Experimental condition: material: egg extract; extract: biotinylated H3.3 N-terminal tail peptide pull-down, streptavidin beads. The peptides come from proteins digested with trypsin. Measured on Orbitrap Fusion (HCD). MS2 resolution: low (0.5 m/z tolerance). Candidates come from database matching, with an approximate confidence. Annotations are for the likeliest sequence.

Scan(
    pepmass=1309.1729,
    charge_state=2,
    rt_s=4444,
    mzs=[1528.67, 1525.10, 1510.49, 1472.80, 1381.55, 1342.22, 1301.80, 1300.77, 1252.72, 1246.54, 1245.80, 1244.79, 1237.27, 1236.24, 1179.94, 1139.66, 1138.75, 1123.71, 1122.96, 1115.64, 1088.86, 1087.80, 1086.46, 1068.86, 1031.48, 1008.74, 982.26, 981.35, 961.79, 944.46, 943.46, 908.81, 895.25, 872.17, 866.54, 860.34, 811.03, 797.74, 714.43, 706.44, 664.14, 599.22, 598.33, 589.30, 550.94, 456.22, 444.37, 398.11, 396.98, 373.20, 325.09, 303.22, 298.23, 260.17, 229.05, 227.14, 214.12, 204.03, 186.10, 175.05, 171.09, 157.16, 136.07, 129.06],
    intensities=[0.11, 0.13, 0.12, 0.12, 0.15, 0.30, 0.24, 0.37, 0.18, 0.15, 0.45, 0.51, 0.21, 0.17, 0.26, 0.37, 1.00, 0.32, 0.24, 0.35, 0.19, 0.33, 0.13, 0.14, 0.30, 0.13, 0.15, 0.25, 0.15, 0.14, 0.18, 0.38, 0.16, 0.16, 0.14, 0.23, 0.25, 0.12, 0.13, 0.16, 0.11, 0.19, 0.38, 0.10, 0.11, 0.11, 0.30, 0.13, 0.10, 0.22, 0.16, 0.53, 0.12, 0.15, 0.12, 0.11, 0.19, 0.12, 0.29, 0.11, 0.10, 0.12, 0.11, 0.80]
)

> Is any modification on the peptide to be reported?
None.

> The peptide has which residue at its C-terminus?
K = lysine.

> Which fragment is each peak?
260.17 = y2 +LK; 373.20 = y3 +L; 444.37 = y4 +A; 943.46 = y9; 1115.64 = y11 +GD; 1252.72 = y12 +H; 1381.55 = y13 +E; 1528.67 = y14 +F; 1138.75 = y20^2; 214.12 = b2 +NV; 1087.80 = b19^2; 129.06 = y1-H2O; 325.09 = b3-NH3; 186.10 = a2; 136.07 = immonium Y; 944.46 = y9+i

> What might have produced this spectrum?
NVKPMVQEYFEHGDTGEVIALLK
ID confidence: 99%

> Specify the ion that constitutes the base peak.
m/z 1138.75 corresponds to y20^2, i.e. the last 20 residues (PMVQEYFEHGDTGEVIALLK), charge 2+.

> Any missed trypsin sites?
Missed cleavages: none.

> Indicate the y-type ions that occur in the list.
y2, y3, y4, y9, y11, y12, y13, y14 and y20.